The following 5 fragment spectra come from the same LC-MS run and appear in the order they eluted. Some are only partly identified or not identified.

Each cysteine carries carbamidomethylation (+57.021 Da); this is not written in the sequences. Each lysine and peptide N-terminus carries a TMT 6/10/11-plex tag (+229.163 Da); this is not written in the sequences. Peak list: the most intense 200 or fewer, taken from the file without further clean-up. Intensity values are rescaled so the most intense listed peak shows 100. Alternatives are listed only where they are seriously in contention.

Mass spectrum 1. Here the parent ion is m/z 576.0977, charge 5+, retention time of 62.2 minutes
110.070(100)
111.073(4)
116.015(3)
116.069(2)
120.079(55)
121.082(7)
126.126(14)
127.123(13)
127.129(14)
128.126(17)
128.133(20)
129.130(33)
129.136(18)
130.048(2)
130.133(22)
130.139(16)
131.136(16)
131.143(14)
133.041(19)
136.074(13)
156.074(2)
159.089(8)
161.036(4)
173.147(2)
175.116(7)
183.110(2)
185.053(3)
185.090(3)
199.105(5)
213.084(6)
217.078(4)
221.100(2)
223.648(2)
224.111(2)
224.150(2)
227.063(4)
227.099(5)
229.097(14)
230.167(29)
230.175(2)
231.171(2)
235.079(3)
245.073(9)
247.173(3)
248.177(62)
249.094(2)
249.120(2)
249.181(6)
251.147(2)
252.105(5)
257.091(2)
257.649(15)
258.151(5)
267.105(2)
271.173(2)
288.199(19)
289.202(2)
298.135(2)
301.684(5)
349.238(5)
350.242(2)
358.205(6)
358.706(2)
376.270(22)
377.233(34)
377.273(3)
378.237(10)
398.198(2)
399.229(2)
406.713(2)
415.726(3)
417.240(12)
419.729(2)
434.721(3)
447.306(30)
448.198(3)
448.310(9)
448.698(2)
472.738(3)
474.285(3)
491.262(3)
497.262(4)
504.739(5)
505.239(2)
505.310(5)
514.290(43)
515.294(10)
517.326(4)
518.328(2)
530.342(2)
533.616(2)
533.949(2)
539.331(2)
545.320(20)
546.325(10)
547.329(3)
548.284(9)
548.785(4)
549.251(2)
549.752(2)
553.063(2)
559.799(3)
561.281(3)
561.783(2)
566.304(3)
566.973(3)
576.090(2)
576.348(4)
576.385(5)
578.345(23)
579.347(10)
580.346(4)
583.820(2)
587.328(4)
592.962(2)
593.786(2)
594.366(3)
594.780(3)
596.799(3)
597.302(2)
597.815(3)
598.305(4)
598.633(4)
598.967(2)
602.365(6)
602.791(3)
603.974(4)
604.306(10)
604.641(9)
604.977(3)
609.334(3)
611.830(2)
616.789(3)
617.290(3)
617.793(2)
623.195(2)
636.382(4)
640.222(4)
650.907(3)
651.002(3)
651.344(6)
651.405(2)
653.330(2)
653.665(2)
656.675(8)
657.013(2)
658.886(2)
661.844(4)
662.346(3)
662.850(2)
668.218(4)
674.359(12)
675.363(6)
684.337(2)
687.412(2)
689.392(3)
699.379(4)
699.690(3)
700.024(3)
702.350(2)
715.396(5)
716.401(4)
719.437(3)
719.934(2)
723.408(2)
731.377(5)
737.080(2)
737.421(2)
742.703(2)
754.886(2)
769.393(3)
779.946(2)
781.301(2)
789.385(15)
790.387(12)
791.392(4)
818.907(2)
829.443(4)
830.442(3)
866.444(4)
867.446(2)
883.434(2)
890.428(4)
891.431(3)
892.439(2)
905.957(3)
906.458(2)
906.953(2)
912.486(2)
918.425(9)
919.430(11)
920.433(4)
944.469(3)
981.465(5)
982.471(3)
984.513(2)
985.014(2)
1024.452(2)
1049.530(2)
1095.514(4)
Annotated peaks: none made
Candidate: no reliable match

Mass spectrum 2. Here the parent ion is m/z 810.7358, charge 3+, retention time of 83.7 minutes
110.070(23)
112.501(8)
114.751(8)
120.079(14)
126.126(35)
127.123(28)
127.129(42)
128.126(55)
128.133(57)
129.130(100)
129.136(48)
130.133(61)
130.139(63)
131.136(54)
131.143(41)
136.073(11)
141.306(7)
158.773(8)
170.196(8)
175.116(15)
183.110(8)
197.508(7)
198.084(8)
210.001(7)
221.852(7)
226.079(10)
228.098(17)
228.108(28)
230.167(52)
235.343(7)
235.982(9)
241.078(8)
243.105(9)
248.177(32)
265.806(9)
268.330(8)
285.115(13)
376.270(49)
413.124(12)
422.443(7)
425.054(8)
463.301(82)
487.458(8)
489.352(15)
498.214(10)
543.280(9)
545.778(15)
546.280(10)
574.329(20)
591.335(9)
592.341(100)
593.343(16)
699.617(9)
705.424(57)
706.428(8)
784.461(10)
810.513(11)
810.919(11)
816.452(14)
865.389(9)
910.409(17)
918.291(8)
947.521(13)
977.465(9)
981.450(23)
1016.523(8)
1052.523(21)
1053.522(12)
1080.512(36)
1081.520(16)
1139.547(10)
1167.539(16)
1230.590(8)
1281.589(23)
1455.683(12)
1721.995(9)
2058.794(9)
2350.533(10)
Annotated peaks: none made
Candidate: unassigned

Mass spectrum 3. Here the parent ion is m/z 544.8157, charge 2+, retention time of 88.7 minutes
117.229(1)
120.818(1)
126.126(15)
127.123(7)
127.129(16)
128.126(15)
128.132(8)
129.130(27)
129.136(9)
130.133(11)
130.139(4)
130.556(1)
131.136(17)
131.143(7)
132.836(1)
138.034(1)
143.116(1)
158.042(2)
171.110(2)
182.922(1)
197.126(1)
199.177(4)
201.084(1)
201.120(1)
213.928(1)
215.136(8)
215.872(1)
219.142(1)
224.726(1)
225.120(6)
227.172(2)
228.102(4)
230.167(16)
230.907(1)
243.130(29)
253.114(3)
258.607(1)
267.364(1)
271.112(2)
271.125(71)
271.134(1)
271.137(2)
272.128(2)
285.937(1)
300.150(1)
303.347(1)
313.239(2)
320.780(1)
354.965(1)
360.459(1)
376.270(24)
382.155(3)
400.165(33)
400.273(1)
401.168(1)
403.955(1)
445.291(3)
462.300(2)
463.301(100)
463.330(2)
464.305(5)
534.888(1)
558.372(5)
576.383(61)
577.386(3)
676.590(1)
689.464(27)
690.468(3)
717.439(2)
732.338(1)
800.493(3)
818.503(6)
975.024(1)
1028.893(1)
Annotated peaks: none made
Candidate: no confident match

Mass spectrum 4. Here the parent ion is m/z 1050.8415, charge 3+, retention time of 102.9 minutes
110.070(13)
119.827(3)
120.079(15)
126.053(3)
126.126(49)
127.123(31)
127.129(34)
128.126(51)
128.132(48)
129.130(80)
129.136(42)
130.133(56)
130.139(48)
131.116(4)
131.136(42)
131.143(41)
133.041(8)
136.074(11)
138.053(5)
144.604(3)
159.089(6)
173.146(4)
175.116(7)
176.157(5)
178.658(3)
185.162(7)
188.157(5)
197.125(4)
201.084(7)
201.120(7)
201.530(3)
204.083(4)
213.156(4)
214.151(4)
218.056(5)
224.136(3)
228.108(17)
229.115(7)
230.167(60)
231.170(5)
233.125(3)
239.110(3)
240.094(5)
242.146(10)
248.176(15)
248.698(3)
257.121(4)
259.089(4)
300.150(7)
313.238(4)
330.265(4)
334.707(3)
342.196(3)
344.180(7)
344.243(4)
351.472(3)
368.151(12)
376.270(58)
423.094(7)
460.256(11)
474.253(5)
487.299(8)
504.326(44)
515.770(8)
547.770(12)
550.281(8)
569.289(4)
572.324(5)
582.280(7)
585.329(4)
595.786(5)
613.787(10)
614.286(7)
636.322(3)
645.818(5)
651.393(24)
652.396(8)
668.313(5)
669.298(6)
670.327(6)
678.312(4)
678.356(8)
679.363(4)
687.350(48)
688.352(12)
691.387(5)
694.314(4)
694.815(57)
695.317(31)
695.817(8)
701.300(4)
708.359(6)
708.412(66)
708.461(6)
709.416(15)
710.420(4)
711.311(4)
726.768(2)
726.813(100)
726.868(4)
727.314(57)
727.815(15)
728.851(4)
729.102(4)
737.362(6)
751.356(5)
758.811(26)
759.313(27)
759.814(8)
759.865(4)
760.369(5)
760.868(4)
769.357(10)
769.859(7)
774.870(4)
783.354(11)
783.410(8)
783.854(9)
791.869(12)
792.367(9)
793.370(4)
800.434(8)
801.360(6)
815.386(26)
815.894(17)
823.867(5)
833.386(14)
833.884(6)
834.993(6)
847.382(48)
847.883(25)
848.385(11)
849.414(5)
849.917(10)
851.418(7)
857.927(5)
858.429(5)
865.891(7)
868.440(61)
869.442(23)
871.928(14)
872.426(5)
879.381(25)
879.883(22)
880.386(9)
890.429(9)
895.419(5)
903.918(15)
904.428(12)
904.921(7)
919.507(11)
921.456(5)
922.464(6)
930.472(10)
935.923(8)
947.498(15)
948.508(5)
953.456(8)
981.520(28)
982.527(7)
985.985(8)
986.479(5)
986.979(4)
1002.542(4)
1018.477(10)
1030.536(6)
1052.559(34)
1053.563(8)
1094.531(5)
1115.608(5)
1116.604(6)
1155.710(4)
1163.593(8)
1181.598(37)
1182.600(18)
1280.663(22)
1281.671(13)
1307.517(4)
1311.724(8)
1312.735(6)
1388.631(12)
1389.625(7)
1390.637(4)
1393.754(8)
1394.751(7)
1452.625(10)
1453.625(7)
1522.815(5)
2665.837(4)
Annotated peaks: none made
Candidate: unidentified

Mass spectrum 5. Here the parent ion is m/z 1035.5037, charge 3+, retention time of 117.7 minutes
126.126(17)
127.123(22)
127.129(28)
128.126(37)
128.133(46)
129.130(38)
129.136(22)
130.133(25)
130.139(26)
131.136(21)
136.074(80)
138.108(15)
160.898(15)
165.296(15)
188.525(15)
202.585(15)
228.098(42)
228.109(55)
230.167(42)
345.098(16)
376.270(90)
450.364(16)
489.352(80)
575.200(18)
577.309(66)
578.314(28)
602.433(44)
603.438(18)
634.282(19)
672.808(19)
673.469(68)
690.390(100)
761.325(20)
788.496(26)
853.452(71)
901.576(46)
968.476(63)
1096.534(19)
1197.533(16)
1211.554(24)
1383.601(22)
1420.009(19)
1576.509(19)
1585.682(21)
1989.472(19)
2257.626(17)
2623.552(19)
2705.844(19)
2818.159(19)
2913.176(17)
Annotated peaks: none made
Candidate: no peptide assigned

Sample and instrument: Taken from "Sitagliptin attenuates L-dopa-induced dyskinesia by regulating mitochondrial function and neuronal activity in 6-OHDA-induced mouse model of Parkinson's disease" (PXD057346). The specimen is from Mus musculus. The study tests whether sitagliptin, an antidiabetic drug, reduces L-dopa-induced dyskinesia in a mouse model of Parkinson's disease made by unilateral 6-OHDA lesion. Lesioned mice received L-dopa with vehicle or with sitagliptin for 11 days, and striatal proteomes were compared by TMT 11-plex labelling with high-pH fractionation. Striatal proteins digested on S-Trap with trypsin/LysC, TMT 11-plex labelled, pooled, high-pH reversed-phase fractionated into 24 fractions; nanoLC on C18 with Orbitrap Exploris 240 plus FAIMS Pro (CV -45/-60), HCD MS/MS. Recorded for this sample: run type: fraction series; material: striatum; mixed conditions: vehicle + L-dopa and sitagliptin + L-dopa; fraction: fraction 07. Digestion: trypsin. Fragment spectra were generated by HCD and measured on Orbitrap Exploris 240.